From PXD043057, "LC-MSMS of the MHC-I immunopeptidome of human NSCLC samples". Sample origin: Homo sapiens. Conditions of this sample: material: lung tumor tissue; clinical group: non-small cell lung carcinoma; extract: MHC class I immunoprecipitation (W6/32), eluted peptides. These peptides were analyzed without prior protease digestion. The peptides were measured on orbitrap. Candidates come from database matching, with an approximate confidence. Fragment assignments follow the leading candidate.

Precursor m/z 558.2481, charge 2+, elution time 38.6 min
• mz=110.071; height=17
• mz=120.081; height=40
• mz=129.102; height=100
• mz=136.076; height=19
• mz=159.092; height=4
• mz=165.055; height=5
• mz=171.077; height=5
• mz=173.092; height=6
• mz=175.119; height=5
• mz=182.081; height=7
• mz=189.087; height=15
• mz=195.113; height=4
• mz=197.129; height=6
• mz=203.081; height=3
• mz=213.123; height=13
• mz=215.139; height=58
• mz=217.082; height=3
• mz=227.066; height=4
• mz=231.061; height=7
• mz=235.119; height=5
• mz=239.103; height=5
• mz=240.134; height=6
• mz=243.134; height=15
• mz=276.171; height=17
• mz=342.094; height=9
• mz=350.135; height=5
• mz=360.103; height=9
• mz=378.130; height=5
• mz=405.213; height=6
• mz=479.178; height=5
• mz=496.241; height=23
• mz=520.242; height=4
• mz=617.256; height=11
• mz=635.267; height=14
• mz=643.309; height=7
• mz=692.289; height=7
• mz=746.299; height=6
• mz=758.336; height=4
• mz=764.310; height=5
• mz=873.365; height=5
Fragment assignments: 120.081 is immonium F, 136.076 is immonium Y, 182.081 is y1, 215.139 is a2, 239.103 is y2, 243.134 is b2, 342.094 is EDD-H2O internal, 350.135 is y3-H2O, 360.103 is EDD internal, 378.130 is DDF internal, 405.213 is FKE internal, 496.241 is y4, 520.242 is DFKE internal, 643.309 is y5, 758.336 is y6, 873.365 is y7
Match: LEDDFKEGY, very high
Modifications: none | Monoisotopic mass: 1114.4819 Da | Mass error: -0.2 ppm | Bonds covered: 6 of 8 | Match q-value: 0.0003 | From protein: Interleukin-32 (IL32, P24001) | Protein positions: 92-100 | Protein's organism: Homo sapiens | Measured neutral mass: 1114.482 Da | Stretches of unproven order: L1-E2, K6-E7